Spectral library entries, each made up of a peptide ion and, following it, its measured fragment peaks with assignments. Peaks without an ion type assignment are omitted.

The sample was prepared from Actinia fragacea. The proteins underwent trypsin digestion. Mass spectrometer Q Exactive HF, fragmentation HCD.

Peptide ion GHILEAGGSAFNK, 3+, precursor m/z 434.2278
[129.103 100] y1-H2O
[147.113 80] y1
[195.088 58] b2
[308.172 56] b3
[120.081 56] F immonium
[550.299 35] b5
[130.087 31] y1-NH3
[408.225 29] y3
[261.156 29] y2
[102.056 26] E immonium
[479.261 25] y4
[421.257 23] b4
[566.293 20] y5
[680.336 19] y7
[110.072 16] H immonium
[244.129 13] y2-NH3
[623.314 12] y6
ID confidence: confident, 99%

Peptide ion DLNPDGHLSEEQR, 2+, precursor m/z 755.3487
[584.274 100] y10++
[1167.541 67] y10
[201.124 41] a2
[175.120 31] y1
[110.072 31] H immonium
[648.294 30] y5
[229.119 30] b2
[955.457 27] y8
[641.295 26] y11++
[761.374 23] y6
[575.266 20] y10-H2O++
[303.178 19] y2
[478.234 16] y8++
[1070.486 15] y9
[898.438 14] y7
[632.779 13] y11-NH3++
ID confidence: confident, 99%

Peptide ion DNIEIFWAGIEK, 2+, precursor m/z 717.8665
[230.077 100] b2
[850.445 42] y7
[963.529 28] y8
[343.161 28] b3
[1092.571 27] y9
[517.298 25] y5
[703.377 25] y6
[446.261 23] y4
[120.081 17] F immonium
[472.204 17] b4
[243.134 15] int IE
[215.139 10] int IE-CO
[202.082 10] a2
[242.150 10] int AGI
[315.167 10] a3
[212.067 10] b2-H2O
[276.156 9] y2
[258.145 9] y2-H2O
[147.113 9] y1
[213.051 9] b2-NH3
[159.092 9] W immonium
[326.134 8] b3-NH3
[455.177 8] b4-NH3
[129.103 7] y1-H2O
[462.214 7] int FWAG
ID confidence: confident, 99%

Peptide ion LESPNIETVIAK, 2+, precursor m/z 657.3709
[243.134 100] b2
[215.139 88] a2
[492.790 77] y9++
[984.572 52] y9
[1071.604 48] y10
[660.393 44] y6
[773.476 34] y7
[887.519 32] y8
[218.150 30] y2
[147.113 28] y1
[536.306 27] y10++
[129.103 22] y1-H2O
[330.166 21] b3
[212.103 21] int PN
[531.350 20] y5
[527.301 16] y10-H2O++
[331.234 16] y3
[157.098 15] int SP-CO
[325.188 13] int PNI
[654.347 12] b6
[102.056 12] E immonium
[185.092 12] int SP
[228.135 12] int NI
[200.140 11] y2-H2O
[454.231 11] int PNIE
[130.087 10] y1-NH3
[636.336 10] b6-H2O
ID confidence: confident, 99%